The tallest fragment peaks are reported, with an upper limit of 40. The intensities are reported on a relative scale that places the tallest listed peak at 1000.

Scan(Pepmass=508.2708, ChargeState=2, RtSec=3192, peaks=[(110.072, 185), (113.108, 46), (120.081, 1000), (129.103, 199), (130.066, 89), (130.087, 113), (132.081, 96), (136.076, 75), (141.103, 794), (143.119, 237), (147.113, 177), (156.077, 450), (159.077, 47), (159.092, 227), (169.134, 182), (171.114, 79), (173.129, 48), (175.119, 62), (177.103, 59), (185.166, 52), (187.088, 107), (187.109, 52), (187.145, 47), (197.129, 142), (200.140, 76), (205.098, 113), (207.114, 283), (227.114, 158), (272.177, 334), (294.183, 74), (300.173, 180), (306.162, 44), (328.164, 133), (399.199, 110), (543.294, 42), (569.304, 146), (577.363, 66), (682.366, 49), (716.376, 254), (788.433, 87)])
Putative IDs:
- IWFGIATAH [99%]
Formula: C50H70N12O11
Calculated mass: 1014.5287 Da
Precursor mass error: -1.6 ppm
Share of listed intensity explained: 55%
Labelled peaks:
110.072: imm. H
120.081: imm. F
143.119: internal-GI-CO
156.077: y1
159.092: imm. W
171.114: internal-GI
177.103: internal-FG-CO
205.098: internal-FG
227.114: y2
272.177: a2
300.173: b2
328.164: y3
399.199: y4
569.304: y6
716.376: y7

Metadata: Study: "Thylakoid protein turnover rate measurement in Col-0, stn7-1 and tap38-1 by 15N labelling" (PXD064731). The material is from Arabidopsis thaliana. Cleaved with trypsin. The spectra come from Orbitrap Exploris 240, and fragmentation was by HCD.